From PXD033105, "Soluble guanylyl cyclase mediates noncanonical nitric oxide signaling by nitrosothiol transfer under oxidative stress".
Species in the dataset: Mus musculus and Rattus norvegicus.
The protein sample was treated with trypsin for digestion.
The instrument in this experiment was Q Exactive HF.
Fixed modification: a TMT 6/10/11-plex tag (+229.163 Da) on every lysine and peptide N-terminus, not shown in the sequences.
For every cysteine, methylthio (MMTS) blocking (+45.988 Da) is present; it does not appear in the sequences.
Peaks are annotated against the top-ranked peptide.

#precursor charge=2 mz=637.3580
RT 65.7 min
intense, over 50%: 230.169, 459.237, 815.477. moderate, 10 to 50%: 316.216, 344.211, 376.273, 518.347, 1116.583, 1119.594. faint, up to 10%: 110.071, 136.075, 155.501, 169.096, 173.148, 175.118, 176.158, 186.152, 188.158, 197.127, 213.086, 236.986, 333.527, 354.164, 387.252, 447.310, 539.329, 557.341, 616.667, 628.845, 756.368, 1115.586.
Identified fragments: [(376.273, "y1 +K"), (447.310, "y2 +A"), (518.347, "y3 +A"), (815.477, "y6 +PAE"), (344.211, "b1 +N"), (459.237, "b2 +D"), (756.368, "b5 +PAE"), (316.216, "a1"), (628.845, "precursor-NH3 2+"), (169.096, "internal-PA"), (213.086, "internal-DP"), (230.169, "cleaved tag")]
Sequence: NDPAEAAK (99%)
Modified residues: only the fixed ones; Theoretical neutral mass: 1272.7080 Da; Mass error: -5.1 ppm; Explained intensity: 78%; Backbone bonds with an ion: 5 of 7; Protein match: Major vault protein (Mvp, Q62667); Location: 553-560; Taxon: Rattus norvegicus; Neutral mass: 1272.701 Da